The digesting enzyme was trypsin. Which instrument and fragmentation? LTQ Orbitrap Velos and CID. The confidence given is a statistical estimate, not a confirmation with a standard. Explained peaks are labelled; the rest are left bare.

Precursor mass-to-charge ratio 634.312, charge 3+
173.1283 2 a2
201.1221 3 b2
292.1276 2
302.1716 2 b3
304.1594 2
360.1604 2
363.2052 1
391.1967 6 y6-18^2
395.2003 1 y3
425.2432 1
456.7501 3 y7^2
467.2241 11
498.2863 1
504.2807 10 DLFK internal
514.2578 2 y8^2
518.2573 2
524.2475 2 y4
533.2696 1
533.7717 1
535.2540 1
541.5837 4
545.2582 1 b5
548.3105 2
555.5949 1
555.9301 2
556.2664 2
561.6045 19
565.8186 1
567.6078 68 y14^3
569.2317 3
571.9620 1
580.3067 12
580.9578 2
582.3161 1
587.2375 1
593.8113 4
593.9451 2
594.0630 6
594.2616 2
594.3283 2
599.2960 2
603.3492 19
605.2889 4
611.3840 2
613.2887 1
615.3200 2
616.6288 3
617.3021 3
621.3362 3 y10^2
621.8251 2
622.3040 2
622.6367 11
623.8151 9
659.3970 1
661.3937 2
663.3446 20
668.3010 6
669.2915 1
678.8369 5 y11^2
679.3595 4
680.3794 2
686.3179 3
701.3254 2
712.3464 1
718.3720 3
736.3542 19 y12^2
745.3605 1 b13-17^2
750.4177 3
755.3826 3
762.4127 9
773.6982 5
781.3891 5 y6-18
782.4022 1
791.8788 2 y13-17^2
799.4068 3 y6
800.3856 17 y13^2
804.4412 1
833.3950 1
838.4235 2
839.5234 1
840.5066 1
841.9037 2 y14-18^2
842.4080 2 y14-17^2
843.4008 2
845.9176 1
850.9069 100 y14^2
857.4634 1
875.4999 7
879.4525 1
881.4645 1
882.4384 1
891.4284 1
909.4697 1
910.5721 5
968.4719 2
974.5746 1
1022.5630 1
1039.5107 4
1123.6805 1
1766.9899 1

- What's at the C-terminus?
  R = arginine.

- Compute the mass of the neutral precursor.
  Multiplying (m/z − 1.00728) by 3 gives a neutral mass of 1899.914 Da.

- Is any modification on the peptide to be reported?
  None to report.

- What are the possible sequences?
  SITQDDTLDLFKEYGR
Posterior probability: 0.99